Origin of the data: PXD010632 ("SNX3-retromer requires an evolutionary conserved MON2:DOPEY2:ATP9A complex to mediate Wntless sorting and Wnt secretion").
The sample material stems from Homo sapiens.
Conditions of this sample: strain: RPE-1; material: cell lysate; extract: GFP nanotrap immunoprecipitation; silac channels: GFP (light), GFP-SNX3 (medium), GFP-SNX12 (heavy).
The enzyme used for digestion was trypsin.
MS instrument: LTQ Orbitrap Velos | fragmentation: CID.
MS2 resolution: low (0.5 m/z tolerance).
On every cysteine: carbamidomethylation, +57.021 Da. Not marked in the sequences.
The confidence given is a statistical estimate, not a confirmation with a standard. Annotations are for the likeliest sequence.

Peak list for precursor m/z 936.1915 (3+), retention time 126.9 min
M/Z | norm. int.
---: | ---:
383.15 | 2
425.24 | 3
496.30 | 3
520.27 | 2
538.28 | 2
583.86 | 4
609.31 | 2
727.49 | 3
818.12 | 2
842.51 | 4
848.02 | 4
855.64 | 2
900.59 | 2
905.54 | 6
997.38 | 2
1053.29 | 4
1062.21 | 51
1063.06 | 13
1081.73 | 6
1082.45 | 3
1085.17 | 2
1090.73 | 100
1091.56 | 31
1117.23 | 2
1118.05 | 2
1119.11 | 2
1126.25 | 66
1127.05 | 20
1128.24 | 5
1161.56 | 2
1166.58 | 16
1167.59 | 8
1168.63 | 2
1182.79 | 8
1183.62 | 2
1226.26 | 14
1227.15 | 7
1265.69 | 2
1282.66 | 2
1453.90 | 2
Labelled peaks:
842.51: y7
1166.58: y10
583.86: y10^2
1265.69: y11
1453.90: y13
848.02: y15^2
905.54: y16^2
1062.21: y19^2
1090.73: y20^2
1126.25: y21^2
1182.79: y22^2
1226.26: y23^2
818.12: y23^3
1282.66: y24^2
855.64: y24^3
997.38: b10
1053.29: y19-H2O^2
1081.73: y20-H2O^2
1117.23: y21-H2O^2
425.24: b4-H2O
609.31: b6-H2O
1167.59: y10 13C
Candidate sequences:
1) ELISLAGPTDDIQSTVPQVHALNILR[Label:13C(6)] - 0.90
Mods: a heavy SILAC label on R26 | Formula: C117[13C]6H206N34O40 | Explained intensity: 75% | Source protein: tRNA (32-2'-O)-methyltransferase regulator THADA (THADA, Q6YHU6) | Taxon: Homo sapiens | Observed mass: 2805.553 Da | Order not fixed by the main ion series: E1-L2, P8-D10, I12-Q13, S14-T15, P17-V19, H20-R26